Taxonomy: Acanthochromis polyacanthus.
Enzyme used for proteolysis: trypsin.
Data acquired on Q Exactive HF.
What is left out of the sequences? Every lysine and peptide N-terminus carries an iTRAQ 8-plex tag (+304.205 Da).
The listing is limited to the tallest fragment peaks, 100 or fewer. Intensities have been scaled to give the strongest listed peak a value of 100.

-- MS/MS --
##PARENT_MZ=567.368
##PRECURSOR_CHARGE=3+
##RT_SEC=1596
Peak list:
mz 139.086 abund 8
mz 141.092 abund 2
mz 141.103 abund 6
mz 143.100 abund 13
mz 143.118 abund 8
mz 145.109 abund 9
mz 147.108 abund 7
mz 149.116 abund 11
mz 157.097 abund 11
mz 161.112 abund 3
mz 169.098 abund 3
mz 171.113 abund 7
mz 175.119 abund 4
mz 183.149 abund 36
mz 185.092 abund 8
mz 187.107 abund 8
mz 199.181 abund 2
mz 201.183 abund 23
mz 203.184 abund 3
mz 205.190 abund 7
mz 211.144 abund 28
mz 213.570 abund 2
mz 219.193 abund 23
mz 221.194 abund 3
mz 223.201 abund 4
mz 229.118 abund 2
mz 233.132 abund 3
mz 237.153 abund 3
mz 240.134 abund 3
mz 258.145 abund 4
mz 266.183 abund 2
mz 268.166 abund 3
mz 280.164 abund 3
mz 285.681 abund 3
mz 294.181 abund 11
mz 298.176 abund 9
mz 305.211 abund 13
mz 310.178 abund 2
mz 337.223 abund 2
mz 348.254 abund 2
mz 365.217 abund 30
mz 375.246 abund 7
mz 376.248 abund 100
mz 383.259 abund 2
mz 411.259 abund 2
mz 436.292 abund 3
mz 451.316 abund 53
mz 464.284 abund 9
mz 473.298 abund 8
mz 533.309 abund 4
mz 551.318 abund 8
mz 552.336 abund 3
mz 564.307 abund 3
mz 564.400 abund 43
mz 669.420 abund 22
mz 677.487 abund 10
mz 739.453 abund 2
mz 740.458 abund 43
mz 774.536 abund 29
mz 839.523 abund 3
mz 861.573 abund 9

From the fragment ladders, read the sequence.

The precursor at m/z 567.368, charge 3+, has a neutral mass of 1699.082 Da.

y series from the C-terminal end, starting value H2O + H+ (19.018):
y1 451.316: +432.298 = K(+304.21)
y2 564.400: +113.084 = L/I
y3 677.487: +113.087 = L/I
y4 774.536: +97.049 = P
y5 861.573: +87.037 = S
Beyond the last y ion, up to the whole peptide (MH+): 838.52 = a gap of unknown composition

Beginning at a proton (1.007), read the b ions from the N-terminus:
b1 376.248: +375.241 = A with the terminal +304.21
b2 473.298: +97.050 = P
b4 669.420: +196.122 = tentatively P + V, order unknown
b5 740.458: +71.038 = A
b6 839.523: +99.065 = V

That gives AP[196.122]AVSPLLK; these steps do not settle the rest. Read L as L or I.

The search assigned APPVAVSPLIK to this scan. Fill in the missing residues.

196.122: PV, 196.121 by calculation
Whole peptide: calculated 1699.086 Da, measured 1699.082.

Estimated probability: 0.99
Fragment ions: y1 at 451.316 | y2 at 564.400 | y3 at 677.487 | y4 at 774.536 | y5 at 861.573 | b1 at 376.248 | b2 at 473.298 | b4 at 669.420 | b5 at 740.458 | b6 at 839.523 | a1 at 348.254 | VA-CO internal at 143.118 | SP-CO internal at 157.097 | VS-H2O internal at 169.098 | VA internal at 171.113 | PL-CO internal at 183.149 | SP internal at 185.092 | VS internal at 187.107 | PL internal at 211.144 | AVS-H2O internal at 240.134 | AVS internal at 258.145 | PVA internal at 268.166 | SPL-H2O internal at 280.164 | PPV internal at 294.181 | SPL internal at 298.176 | PPVA internal at 365.217 | SPLI internal at 411.259 | PPVAV internal at 464.284 | PPVAVS internal at 551.318 | tag ion at 305.211